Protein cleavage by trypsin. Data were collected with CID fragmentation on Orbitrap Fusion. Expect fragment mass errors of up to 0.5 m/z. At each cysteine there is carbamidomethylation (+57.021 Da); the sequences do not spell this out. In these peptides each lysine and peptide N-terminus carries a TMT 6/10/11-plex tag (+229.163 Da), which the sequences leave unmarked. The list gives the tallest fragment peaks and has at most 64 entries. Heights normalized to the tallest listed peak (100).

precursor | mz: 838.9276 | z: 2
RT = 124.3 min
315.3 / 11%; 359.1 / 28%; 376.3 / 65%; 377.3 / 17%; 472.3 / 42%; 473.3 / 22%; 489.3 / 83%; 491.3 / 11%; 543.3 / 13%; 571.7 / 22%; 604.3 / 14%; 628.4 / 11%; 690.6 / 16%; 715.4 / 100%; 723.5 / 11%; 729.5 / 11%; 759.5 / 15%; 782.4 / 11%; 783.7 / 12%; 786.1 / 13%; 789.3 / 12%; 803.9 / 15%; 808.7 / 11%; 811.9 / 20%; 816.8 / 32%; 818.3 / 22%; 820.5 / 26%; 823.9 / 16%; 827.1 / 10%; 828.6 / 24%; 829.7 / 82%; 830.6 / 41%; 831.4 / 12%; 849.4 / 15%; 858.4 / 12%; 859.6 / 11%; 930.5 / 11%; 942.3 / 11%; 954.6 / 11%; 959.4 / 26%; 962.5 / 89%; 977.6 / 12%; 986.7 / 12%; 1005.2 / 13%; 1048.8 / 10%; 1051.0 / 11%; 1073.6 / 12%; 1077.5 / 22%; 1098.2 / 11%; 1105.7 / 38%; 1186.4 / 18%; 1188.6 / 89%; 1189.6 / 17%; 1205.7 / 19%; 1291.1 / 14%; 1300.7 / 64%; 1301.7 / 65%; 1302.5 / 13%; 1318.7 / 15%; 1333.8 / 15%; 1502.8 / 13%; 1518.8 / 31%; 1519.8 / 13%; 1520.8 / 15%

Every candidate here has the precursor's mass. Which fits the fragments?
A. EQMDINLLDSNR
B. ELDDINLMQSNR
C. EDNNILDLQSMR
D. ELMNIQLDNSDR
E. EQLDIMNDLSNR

The answer is E. Matched b and y ion counts: 10 for A, 7 for B, 3 for C, 10 for D and 15 for E.

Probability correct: 98%
Assignments: [(376.3, "y3"), (489.3, "y4"), (604.3, "y5"), (849.4, "y7"), (962.5, "y8"), (1077.5, "y9"), (1318.7, "y11"), (715.4, "b4"), (828.6, "b5"), (959.4, "b6"), (1073.6, "b7"), (1188.6, "b8"), (1301.7, "b9"), (1502.8, "b11"), (472.3, "y4-NH3"), (359.1, "b1 or y3-NH3"), (829.7, "parent-H2O^2+"), (377.3, "y3 M+1"), (1189.6, "b8 M+1")]